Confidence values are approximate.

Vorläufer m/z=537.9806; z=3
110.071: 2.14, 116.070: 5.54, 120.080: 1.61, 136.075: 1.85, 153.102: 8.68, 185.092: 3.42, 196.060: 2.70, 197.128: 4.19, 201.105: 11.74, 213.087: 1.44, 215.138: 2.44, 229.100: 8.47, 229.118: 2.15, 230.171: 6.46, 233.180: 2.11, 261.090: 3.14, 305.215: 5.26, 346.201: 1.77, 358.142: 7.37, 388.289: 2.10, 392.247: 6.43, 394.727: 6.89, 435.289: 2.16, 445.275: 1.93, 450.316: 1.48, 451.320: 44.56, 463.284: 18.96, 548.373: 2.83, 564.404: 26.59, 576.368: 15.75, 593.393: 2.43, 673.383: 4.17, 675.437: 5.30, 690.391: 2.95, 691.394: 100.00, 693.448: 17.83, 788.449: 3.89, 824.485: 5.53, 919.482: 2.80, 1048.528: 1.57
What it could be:
1. (tmtpro)-SALDPMELK(tmtpro) - 99%
Formula: C59[13C]14H124N12[15N]4O21S
Theoretical neutral mass: 1610.9199 Da
Matched intensity: 85%
Bond coverage: 8 of 8
From protein: Transcription termination factor 2 (TTF2, Q9UNY4)
Protein's organism: Homo sapiens
Precursor neutral mass: 1610.920 Da
Stretches of unproven order: none
Annotated peaks:
185.092: int. DP-CO
201.105: int. PM-CO
213.087: int. DP
229.100: int. PM
229.118: int. LD
261.090: int. ME
305.215: intact tag
358.142: int. PME
392.247: b1
435.289: a2
445.275: b2-H2O
451.320: y1
463.284: b2
548.373: a3
564.404: y2
576.368: b3
673.383: b4-H2O
675.437: y3-H2O
691.394: b4
693.448: y3
788.449: b5
824.485: y4
919.482: b6
1048.528: b7

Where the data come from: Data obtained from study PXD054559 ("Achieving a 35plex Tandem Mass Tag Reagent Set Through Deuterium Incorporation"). Sample: Homo sapiens. The sample: material: cells. Proteolysis: trypsin. The data were collected using HCD fragmentation.